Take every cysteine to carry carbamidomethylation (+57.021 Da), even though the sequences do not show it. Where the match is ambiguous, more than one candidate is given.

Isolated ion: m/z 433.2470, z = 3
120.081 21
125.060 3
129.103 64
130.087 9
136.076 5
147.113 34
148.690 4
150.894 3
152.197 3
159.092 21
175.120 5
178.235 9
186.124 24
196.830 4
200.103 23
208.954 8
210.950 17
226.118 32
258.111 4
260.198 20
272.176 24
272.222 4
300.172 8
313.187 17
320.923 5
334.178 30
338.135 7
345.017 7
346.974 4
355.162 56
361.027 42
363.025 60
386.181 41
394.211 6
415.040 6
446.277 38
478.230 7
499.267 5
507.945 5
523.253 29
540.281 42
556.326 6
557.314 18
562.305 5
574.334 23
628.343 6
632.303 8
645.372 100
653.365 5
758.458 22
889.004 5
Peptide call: GKPQEIAQWIK, probability 99%
Modifications: none | Calculated monoisotopic mass: 1296.7190 Da | Mass error: +0.1 ppm | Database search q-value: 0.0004 | Protein match: 5'-3' exoribonuclease 1 (LOC113502334, A0A7E5WHN5) | Residues: 1022-1032 | Species: Trichoplusia ni | Precursor neutral mass: 1296.719 Da
Fragment annotation: 129.103 y1-H2O, 130.087 y1-NH3, 147.113 y1, 159.092 imm(W), 186.124 b2, 200.103 int(AQ), 226.118 int(PQ), 258.111 int(QE), 260.198 y2, 272.176 int(WI-CO), 300.172 int(WI), 313.187 int(IAQ), 355.162 int(PQE), 386.181 int(AQW), 394.211 b4-NH3, 446.277 y3, 499.267 int(IAQW), 523.253 b5-NH3, 540.281 b5, 556.326 y4-H2O, 557.314 y4-NH3, 574.334 y4, 628.343 y5-NH3, 645.372 y5, 653.365 b6, 758.458 y6

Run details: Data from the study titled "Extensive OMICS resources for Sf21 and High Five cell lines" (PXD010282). Organisms in this study: Spodoptera frugiperda and Trichoplusia ni. Experimental condition: strain: High Five; material: cells; extract: tryptic peptides, high pH reversed-phase prefractionated; method: MaxQuant Andromeda peak list, HCD FTMS. Protein cleavage by trypsin. Fragment m/z values are singly charged equivalents where a charge could be assigned, and as recorded otherwise.